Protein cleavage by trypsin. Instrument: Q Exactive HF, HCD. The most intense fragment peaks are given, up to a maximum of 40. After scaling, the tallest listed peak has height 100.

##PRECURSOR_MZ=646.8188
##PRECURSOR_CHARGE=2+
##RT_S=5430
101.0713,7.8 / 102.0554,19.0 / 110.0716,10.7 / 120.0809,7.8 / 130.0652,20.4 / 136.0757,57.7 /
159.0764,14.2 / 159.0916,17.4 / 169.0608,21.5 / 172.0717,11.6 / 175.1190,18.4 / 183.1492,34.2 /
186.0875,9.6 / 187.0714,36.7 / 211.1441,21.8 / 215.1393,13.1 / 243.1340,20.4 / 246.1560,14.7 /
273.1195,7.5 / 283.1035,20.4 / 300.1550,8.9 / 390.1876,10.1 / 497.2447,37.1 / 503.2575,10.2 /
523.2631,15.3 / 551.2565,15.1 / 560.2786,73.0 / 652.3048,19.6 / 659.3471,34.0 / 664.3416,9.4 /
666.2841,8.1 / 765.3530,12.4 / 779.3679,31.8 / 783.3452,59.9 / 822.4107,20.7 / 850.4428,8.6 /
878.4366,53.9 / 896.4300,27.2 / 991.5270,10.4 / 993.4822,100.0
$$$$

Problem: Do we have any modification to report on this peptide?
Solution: No, none.

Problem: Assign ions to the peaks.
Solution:
* 175.12 = y1
* 523.26 = y4
* 652.30 = y5
* 783.35 = y6
* 896.43 = y7
* 993.48 = y8
* 497.24 = y8^2+
* 187.07 = b2
* 300.16 = b3
* 169.06 = b2-18
* 159.08 = a2
* 183.15 = internal LP-28
* 186.09 = internal NA
* 211.14 = internal LP
* 102.06 = immonium E
* 136.08 = immonium Y

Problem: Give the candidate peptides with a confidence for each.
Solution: DALPLMENAYR, 99%

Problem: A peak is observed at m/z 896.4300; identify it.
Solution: m/z 896.4300 is y7: the last 7 residues (LMENAYR), charge 1+.

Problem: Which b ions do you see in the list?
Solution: b2 and b3.

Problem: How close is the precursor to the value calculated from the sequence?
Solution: Error in ppm: 0.0 (calculated m/z 646.8188).

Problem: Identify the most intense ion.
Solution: The ion y8 accounts for m/z 993.4822: the last 8 residues (PLMENAYR), charge 1+.